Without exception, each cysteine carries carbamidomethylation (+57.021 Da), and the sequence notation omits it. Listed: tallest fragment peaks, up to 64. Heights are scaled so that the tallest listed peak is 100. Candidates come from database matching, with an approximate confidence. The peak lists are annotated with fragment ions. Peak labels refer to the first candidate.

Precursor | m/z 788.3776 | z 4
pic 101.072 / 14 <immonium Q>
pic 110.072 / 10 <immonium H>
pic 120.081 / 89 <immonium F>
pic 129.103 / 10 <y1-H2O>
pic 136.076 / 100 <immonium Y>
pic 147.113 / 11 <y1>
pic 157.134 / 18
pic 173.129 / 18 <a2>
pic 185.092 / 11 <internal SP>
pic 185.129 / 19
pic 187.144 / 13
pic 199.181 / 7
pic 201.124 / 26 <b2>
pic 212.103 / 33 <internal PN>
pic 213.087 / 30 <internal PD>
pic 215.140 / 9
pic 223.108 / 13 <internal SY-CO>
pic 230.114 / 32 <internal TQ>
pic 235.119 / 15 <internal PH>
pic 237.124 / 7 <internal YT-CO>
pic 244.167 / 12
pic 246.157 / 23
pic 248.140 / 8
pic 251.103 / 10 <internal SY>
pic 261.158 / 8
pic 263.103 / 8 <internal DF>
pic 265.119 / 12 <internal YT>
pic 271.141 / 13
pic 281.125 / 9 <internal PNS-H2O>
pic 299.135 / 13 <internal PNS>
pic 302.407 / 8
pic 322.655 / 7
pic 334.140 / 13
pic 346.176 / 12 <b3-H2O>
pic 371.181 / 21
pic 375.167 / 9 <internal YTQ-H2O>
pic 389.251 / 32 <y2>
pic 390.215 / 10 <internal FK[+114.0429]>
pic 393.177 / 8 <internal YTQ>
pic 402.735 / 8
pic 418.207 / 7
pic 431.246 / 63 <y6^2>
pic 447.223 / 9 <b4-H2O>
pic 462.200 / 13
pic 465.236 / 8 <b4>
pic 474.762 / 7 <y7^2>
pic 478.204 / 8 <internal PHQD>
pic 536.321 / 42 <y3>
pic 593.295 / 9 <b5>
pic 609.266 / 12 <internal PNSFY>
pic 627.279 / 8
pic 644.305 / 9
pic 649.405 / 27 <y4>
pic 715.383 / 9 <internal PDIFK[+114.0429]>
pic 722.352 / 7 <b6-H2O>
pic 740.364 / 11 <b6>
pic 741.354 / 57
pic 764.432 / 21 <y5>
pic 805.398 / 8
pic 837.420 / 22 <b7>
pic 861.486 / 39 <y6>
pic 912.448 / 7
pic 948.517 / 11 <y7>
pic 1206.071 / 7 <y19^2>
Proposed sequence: ISYTQFPNSFYEPHQDFTSPDIFK[+114.0429]K - very strong
Bonds covered: 12 of 24 | Species: Homo sapiens | Neutral mass: 3149.481 Da | Residues whose order the peaks leave open: I1-S2, Y3-T4, N8-T18

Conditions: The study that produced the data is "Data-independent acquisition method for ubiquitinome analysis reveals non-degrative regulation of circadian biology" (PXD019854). Organism(s): Homo sapiens. Lysis in SDC buffer, reduction/alkylation, trypsin/LysC digestion; basic reversed-phase fractionation into 96 fractions concatenated into pools; K-ε-GG antibody diGly enrichment; nanoLC (50 cm C18) on Q Exactive HF-X, DDA Top12 HCD for library. Protein cleavage by trypsin. Dissociation method: HCD.